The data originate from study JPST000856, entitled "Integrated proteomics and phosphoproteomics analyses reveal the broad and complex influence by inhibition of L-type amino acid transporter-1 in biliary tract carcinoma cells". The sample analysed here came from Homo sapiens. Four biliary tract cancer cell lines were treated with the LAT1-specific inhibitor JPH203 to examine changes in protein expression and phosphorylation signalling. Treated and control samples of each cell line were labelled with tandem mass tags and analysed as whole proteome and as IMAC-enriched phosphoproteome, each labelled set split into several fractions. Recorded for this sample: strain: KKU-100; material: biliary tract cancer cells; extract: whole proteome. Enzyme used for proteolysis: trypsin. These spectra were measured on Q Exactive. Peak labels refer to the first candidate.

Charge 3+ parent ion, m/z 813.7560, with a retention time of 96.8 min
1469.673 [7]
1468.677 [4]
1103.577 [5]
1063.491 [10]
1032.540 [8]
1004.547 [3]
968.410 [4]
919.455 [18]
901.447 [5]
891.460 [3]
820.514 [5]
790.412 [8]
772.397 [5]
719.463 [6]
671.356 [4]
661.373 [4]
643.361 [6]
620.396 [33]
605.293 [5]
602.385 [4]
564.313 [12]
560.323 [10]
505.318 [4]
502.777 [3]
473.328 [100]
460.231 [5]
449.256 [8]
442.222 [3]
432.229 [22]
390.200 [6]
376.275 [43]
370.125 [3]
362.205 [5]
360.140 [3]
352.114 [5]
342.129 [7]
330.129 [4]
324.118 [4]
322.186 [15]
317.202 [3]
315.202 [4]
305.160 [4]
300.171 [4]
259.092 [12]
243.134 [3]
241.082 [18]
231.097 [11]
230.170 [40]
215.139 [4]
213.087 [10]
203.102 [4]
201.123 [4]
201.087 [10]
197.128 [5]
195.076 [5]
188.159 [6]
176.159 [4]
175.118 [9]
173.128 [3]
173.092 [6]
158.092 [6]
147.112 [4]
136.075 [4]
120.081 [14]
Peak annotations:
* 473.328 = y2
* 376.275 = y1
* 230.170 = intact tag
* 620.396 = y3
* 919.455 = b6
* 241.082 = EE-H2O internal
* 322.186 = b4-H2O++
* 120.081 = immonium F
* 259.092 = EE internal
* 231.097 = TE internal
* 201.087 = AE internal
* 213.087 = TE-H2O internal
* 560.323 = b3
* 790.412 = b5
* 1032.540 = b7
* 342.129 = TEE-H2O internal
* 643.361 = b4-H2O
* 719.463 = y4
* 173.092 = AE-CO internal
* 1103.577 = b8
* 772.397 = b5-H2O
* 901.447 = b6-H2O
* 820.514 = y5
* 460.231 = b6++
* 661.373 = b4
* 330.129 = AEE internal
* 203.102 = TE-CO internal
* 602.385 = y3-H2O
* 215.139 = EI-CO internal
* 201.123 = TV internal
* 243.134 = EI internal
* 360.140 = TEE internal
* 891.460 = a6
* 1004.547 = a7
* 173.128 = TV-CO internal
Candidate: SDK(tmt)TEEIAEEEETVFPK(tmt), secure
PTMs: a TMT 6/10/11-plex tag on K3 and a TMT 6/10/11-plex tag on K17; Chemical formula: C101[13C]8H173N21[15N]2O39; Monoisotopic mass: 2438.2470 Da; Bond coverage: 11 of 16; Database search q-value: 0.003; Protein: Nucleolar RNA helicase 2 (DDX21, Q9NR30); Position in protein: 38-54; Protein's organism: Homo sapiens; Neutral mass: 2438.246 Da